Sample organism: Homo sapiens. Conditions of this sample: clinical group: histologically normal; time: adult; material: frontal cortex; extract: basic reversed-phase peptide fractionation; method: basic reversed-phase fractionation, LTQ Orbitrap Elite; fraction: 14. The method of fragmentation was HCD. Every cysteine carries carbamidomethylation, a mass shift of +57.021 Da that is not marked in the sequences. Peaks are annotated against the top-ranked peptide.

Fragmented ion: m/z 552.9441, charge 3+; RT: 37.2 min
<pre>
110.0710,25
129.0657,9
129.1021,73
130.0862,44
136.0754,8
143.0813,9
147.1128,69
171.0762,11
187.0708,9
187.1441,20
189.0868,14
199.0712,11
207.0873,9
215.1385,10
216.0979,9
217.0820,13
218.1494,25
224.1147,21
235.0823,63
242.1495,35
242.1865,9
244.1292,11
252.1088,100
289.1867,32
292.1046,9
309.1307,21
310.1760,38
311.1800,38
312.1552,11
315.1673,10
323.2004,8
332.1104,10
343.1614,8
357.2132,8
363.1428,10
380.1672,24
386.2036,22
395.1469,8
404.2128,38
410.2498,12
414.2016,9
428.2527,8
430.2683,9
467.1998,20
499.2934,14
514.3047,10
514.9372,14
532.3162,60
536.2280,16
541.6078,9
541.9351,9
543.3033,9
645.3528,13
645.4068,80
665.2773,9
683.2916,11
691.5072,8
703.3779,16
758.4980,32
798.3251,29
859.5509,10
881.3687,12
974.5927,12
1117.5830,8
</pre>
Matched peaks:
110.0710: imm(H)
129.0657: int. GA
129.1021: y1-H2O
130.0862: y1-NH3
143.0813: int. AA
147.1128: y1
187.0708: int. DA
187.1441: int. TL-CO
189.0868: int. SE-CO
199.0712: int. SE-H2O
215.1385: int. TL
216.0979: int. GAS
217.0820: int. SE
218.1494: y2
224.1147: a2
235.0823: b2-NH3
242.1865: int. LK
244.1292: int. KD
252.1088: b2
289.1867: y3
292.1046: b3-NH3
309.1307: b3
315.1673: int. KDA
323.2004: y6^2+
332.1104: int. SED
357.2132: int. LKD
363.1428: b4-NH3
380.1672: b4
386.2036: y4-H2O
404.2128: y4
428.2527: int. LKDA
430.2683: y8^2+
467.1998: b5
Peptide: NHGASSEDTLLKDAAK
Assignment confidence: near certain, 99%
Molecular formula: C68H113N21O27; Monoisotopic mass: 1655.8115 Da; Precursor mass error: -0.6 ppm; Share of listed intensity explained: 58%; Protein match: Ubiquitin carboxyl-terminal hydrolase isozyme L1 (UCHL1, P09936); Position in protein: 184-199; Taxon: Homo sapiens; Order not fixed by the main ion series: N1-H2, S6-D8, T9-L10, L11-K12